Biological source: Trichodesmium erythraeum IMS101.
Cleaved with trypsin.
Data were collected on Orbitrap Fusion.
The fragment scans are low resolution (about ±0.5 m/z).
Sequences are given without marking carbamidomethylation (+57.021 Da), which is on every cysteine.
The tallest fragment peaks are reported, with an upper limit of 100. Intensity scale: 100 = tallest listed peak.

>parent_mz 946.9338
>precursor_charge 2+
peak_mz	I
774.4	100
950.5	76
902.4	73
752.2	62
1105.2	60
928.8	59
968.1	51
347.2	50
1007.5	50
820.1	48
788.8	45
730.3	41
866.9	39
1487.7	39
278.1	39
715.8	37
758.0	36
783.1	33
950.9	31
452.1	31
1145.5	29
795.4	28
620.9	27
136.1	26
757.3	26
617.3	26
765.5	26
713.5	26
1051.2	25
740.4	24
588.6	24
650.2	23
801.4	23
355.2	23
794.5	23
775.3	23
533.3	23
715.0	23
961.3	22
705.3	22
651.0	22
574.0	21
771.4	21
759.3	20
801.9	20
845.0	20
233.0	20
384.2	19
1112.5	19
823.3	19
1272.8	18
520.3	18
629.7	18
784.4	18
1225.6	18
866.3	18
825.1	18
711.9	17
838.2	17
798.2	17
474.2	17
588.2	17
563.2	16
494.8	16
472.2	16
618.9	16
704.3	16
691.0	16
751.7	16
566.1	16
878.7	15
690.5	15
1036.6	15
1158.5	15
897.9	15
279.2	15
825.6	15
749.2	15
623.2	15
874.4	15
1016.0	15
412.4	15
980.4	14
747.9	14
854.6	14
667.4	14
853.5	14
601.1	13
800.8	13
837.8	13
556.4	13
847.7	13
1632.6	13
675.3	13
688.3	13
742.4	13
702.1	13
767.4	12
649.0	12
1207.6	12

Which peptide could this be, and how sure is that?
YNIDELNEKPNTDGRD (0.99)

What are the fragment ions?
278.1 (b2); 347.2 (y3); 452.1 (y8^2+); 563.2 (y5); 617.3 (b5-H2O); 730.3 (b6-H2O); 752.2 (y13^2+); 757.3 (y7-NH3); 774.4 (y7); 775.3 (y7 isotope); 902.4 (y8); 1145.5 (y10)

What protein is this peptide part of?
Sodium symporter small subunit domain-containing protein (Tery_3405, Q10Z18), residues 80 to 95.